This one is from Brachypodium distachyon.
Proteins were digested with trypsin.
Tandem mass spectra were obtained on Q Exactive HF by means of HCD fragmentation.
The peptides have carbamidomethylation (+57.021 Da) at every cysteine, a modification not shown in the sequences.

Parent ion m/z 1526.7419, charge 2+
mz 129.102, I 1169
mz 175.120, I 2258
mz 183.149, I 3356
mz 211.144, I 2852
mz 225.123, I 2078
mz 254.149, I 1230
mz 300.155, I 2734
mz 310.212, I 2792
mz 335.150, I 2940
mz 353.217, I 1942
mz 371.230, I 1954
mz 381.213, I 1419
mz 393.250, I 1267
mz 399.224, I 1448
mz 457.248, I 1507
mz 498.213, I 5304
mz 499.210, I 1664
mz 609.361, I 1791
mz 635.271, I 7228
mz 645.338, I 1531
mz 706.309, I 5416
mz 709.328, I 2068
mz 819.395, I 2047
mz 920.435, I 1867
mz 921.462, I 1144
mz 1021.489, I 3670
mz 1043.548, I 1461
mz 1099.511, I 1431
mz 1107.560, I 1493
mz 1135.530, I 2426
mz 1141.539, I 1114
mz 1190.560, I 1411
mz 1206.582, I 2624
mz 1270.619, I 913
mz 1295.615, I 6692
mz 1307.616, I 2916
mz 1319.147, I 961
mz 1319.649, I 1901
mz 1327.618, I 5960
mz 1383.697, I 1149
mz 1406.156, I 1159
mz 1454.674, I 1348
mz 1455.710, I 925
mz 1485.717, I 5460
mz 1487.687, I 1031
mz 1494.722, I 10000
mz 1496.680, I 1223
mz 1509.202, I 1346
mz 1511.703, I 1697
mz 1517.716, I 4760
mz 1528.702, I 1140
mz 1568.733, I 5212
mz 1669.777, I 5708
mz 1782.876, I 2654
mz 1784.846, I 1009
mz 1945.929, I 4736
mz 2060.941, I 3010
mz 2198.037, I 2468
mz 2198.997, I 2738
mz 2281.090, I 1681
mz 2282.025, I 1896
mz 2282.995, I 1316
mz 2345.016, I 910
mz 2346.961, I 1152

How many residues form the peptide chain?
Its length is 27 residues.

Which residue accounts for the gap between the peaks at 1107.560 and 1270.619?
It works out to 163.059, which fits tyrosine (Y) (residue mass 163.063).

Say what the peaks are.
175.120: y1
183.149: internal PI-CO
211.144: internal PI
225.123: b2-H2O
254.149: internal GVP
300.155: b3
310.212: internal VPI
335.150: y2
371.230: a4
381.213: b4-H2O
399.224: b4
457.248: internal PIVM(ox)
498.213: y3
609.361: b6
635.271: y4
706.309: y5
819.395: y6
920.435: y7
1021.489: y8
1043.548: b10-CH4SO
1099.511: y19++
1107.560: b10
1135.530: y9
1206.582: y10
1270.619: b11
1307.616: y11
1327.618: y23++
1383.697: b12
1454.674: y12
1511.703: y13
1517.716: parent-H2O++
1568.733: y14
1669.777: y15
1782.876: y16
1945.929: y17
2060.941: y18
2198.037: y19
2345.016: y20

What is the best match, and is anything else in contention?
#1 ELGVPIVM(ox)HDYLTGGFTANTTLAHYCR: 99%